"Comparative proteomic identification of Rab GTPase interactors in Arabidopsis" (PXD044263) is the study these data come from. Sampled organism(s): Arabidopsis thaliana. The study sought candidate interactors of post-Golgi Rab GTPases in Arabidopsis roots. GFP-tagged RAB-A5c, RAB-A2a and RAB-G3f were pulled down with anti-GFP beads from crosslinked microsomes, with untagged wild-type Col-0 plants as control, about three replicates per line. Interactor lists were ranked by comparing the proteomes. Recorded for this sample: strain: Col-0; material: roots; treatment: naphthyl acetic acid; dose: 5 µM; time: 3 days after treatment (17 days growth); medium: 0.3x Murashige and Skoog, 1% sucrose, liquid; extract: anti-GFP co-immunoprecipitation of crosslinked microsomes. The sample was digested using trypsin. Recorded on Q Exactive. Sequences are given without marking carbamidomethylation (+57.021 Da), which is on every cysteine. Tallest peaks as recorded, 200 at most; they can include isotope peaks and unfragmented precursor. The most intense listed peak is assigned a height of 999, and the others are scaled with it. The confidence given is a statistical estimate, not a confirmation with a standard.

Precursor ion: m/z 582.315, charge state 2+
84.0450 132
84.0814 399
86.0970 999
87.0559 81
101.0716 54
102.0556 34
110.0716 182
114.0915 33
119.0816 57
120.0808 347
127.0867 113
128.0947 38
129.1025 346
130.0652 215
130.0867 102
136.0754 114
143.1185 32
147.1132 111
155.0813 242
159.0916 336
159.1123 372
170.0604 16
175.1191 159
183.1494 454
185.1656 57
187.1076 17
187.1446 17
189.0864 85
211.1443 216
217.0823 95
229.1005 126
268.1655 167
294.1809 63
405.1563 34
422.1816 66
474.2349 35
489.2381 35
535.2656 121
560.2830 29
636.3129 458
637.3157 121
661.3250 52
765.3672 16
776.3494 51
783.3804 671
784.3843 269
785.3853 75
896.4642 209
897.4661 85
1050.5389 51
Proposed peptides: {"LGPLFTICSR": "very strong"}
Modified residues: only the fixed ones | Molecular formula: C52H86N14O14S | Share of listed intensity explained: 60% | Bond coverage: 7 of 9 | Precursor neutral mass: 1162.615 Da | Order not fixed by the main ion series: G2-P3, C8-S9
Interpreted peaks: 86.0970: imm L/I, 120.0808: imm F, 127.0867: int(GP-CO), 143.1185: a2+, 155.0813: int(GP), 175.1191: y1+, 183.1494: int(PL-CO), 211.1443: int(PL), 268.1655: b3+, 405.1563: y3-NH3+, 422.1816: y3+, 535.2656: y4+, 636.3129: y5+, 637.3157: y5+ isotope, 765.3672: y6-H2O+, 783.3804: y6+, 784.3843: y6+ isotope, 785.3853: y6+ 2nd isotope, 896.4642: y7+, 897.4661: y7+ isotope, 1050.5389: y9+